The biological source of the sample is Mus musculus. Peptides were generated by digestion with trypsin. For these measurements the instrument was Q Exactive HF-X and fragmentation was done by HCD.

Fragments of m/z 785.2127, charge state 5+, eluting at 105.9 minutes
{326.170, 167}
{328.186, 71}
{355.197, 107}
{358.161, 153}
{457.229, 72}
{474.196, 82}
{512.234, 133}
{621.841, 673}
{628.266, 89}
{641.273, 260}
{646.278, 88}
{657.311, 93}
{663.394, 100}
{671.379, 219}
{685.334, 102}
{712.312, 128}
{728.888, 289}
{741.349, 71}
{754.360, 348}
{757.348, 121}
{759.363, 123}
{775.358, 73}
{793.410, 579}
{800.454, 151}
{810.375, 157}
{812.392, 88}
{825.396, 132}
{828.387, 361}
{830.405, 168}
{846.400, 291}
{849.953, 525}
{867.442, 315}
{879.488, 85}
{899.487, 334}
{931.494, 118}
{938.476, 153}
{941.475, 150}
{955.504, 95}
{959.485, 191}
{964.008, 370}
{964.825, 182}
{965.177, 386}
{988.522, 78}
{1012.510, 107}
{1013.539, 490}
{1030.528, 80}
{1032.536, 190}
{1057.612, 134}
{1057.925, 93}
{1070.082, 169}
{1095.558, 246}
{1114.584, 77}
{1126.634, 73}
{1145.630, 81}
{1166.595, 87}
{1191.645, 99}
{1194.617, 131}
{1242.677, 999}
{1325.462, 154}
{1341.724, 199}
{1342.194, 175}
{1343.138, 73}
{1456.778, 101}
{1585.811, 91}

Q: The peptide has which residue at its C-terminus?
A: Lysine, written K.

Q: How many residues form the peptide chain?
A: It contains 35 residues.

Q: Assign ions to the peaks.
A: y5 (663.39), y6 (800.45), y7 (931.49), y8 (1032.54), y9 (1145.63), y10 (1242.68), y10++ (621.84), y11++ (671.38), y12 (1456.78), y12++ (728.89), y13 (1585.81), y13++ (793.41), y14++ (849.95), y15++ (899.49), y16++ (964.01), y17++ (1013.54), y18++ (1070.08), y19++ (1126.63), y26+++ (988.52), b7 (775.36), b8 (846.40), b9 (959.49), b10 (1030.53), y16-NH3++ (955.50), b4-H2O (355.20), b7-H2O (757.35), b8-H2O (828.39), b9-H2O (941.48), b10-H2O (1012.51), int. PLD (326.17), int. VEV (328.19), int. LED (358.16), int. VLED (457.23), int. TAWD (474.20), int. PLDGE (512.23), int. PLDGEE (641.27)

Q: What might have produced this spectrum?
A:
* TVTAWDTAIAPLDGEELIVEVLEDVPLTMHNFVRK: 99%